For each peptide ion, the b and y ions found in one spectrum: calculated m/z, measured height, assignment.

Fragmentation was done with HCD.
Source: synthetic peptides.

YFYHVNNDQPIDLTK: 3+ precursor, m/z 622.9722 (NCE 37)
147.113:0.200 (y(1));248.160:0.360 (y(2));311.139:0.170 (b(2));343.708:0.270 (y(6) 2+);361.245:0.320 (y(3))
469.711:0.030 (b(7) 2+);474.202:0.030 (b(3));476.271:0.510 (y(4));527.225:0.080 (b(8) 2+);589.356:0.270 (y(5))
611.261:0.230 (b(4));686.408:1.000 (y(6));710.330:0.180 (b(5));824.373:0.110 (b(6));938.416:0.050 (b(7))
1053.443:0.130 (b(8));1181.501:0.020 (b(9))

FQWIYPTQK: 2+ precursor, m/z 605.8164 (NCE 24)
147.113:0.020 (y(1));276.134:0.690 (b(2));376.219:0.020 (y(3));462.214:0.190 (b(3));468.253:0.040 (y(7) 2+)
473.272:0.280 (y(4));532.282:0.030 (y(8) 2+);575.298:0.060 (b(4));636.335:0.340 (y(5));738.361:0.030 (b(5))
749.419:0.270 (y(6));935.499:1.000 (y(7))

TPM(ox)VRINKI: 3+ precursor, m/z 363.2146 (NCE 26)
132.102:0.060 (y(1));199.108:0.030 (b(2));260.197:0.040 (y(2));371.750:0.060 (y(6) 2+);374.240:0.010 (y(3))
414.723:0.010 (b(7) 2+);445.268:0.190 (y(7) 2+);478.771:0.050 (b(8) 2+);493.794:1.000 (y(8) 2+);643.425:0.020 (y(5))
742.493:0.060 (y(6));889.529:0.030 (y(7))

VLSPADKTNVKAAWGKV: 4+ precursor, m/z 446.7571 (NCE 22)
213.160:0.130 (b(2));300.192:0.020 (b(3));463.261:0.020 (y(13) 3+);495.612:0.330 (y(14) 3+);524.623:1.000 (y(15) 3+)
556.314:0.040 (b(16) 3+);562.318:0.230 (y(16) 3+);631.356:0.020 (y(6));694.388:0.020 (y(13) 2+);742.915:0.040 (y(14) 2+)

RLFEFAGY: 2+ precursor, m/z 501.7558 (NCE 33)
182.081:1.000 (y(1));239.103:0.710 (y(2));270.192:0.020 (b(2));310.140:0.050 (y(3));417.261:0.070 (b(3))
546.303:0.540 (b(4));693.372:0.640 (b(5));764.409:0.640 (b(6));821.430:0.630 (b(7))

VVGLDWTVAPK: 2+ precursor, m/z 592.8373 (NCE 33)
147.113:0.170 (y(1));199.144:0.350 (b(2));244.166:0.360 (y(2));256.166:0.240 (b(3));315.203:0.290 (y(3))
414.271:0.110 (y(4));515.319:0.100 (y(5));701.398:0.210 (y(6));816.425:0.270 (y(7));929.509:0.080 (y(8))
986.531:1.000 (y(9));1085.599:0.140 (y(10))

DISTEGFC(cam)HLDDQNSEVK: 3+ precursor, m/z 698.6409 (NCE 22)
229.118:0.220 (b(2));246.181:0.010 (y(2));316.150:0.040 (b(3));546.241:0.010 (b(5));592.781:0.010 (y(10) 2+)
672.796:0.030 (y(11) 2+);704.357:0.010 (y(6));746.330:0.030 (y(12) 2+);774.841:0.210 (y(13) 2+);839.362:0.140 (y(14) 2+)
889.886:0.170 (y(15) 2+);933.402:1.000 (y(16) 2+);934.411:0.460 (y(8))

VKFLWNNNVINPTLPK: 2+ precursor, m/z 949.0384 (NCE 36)
147.113:0.180 (y(1));228.171:0.190 (b(2));244.166:1.000 (y(2));357.250:0.100 (y(3));375.239:0.230 (b(3))
458.297:0.030 (y(4));488.323:0.050 (b(4));555.350:0.330 (y(5));669.393:0.160 (y(6));782.477:0.130 (y(7))
881.545:0.030 (y(8));995.588:0.030 (y(9));1016.531:0.080 (b(8));1109.631:0.050 (y(10));1115.600:0.120 (b(9))
1223.674:0.090 (y(11));1342.727:0.050 (b(11));1409.754:0.040 (y(12))

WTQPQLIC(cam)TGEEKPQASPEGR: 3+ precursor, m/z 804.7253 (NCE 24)
232.140:0.030 (y(2));288.134:0.060 (b(2));416.193:0.090 (b(3));421.212:0.030 (y(8) 2+);458.236:0.020 (y(4))
485.259:0.020 (y(9) 2+);545.268:0.020 (y(5));549.781:0.020 (y(10) 2+);616.305:0.010 (y(6));642.813:0.040 (y(12) 2+)
693.336:0.050 (y(13) 2+);754.388:0.020 (b(6));773.352:0.270 (y(14) 2+);829.894:0.170 (y(15) 2+);841.416:0.110 (y(8))
867.472:0.020 (b(7));886.436:0.090 (y(16) 2+);950.465:0.030 (y(17) 2+);969.511:0.010 (y(9));998.991:1.000 (y(18) 2+)
1063.021:0.070 (y(19) 2+);1113.545:0.030 (y(20) 2+);1545.696:0.010 (y(14))

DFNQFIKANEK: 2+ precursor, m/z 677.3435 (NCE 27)
147.113:0.180 (y(1));263.103:0.780 (b(2));276.155:0.070 (y(2));390.198:0.400 (y(3));461.235:1.000 (y(4))
489.274:0.050 (y(8) 2+);546.296:0.480 (y(9) 2+);589.330:0.030 (y(5));619.830:0.260 (y(10) 2+);702.414:0.030 (y(6))
849.483:0.040 (y(7));893.452:0.120 (b(7));1078.532:0.030 (b(9));1091.584:0.570 (y(9));1207.574:0.050 (b(10))

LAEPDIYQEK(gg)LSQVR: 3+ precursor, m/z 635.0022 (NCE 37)
175.119:0.390 (y(1));185.128:1.000 (b(2));274.187:0.210 (y(2));314.171:0.120 (b(3));402.246:0.190 (y(3))
422.754:0.040 (y(6) 2+);489.278:0.990 (y(4));551.304:0.030 (y(8) 2+);602.362:0.880 (y(5));632.836:0.070 (y(9) 2+)
639.335:0.040 (b(6));795.418:0.120 (y(12) 2+);844.500:0.560 (y(6));973.543:0.740 (y(7));1101.601:0.680 (y(8))
1264.664:0.710 (y(9));1377.749:0.070 (y(10));1492.775:0.100 (y(11));1589.828:0.030 (y(12))

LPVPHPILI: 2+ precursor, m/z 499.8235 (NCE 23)
132.102:0.170 (y(1));211.144:0.210 (b(2));245.186:0.440 (y(2));310.213:0.140 (b(3));321.192:0.060 (b(6) 2+)
377.734:0.540 (b(7) 2+);394.755:0.030 (y(7) 2+);434.276:0.940 (b(8) 2+);443.281:1.000 (y(8) 2+);455.323:0.250 (y(4))
544.324:0.230 (b(5));592.382:0.020 (y(5));641.377:0.070 (b(6));689.434:0.400 (y(6));754.461:0.500 (b(7))
788.503:0.210 (y(7));867.545:0.230 (b(8));885.556:0.270 (y(8))

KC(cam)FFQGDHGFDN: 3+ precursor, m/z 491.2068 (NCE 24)
133.061:0.350 (y(1));248.088:0.050 (y(2));289.133:0.030 (b(2));292.138:0.010 (b(4) 2+);356.168:0.070 (b(5) 2+)
436.201:0.160 (b(3));510.721:0.040 (b(8) 2+);539.232:0.080 (b(9) 2+);583.270:0.190 (b(4));612.766:0.160 (b(10) 2+)
670.280:1.000 (b(11) 2+);711.328:0.020 (b(5));761.285:0.090 (y(7))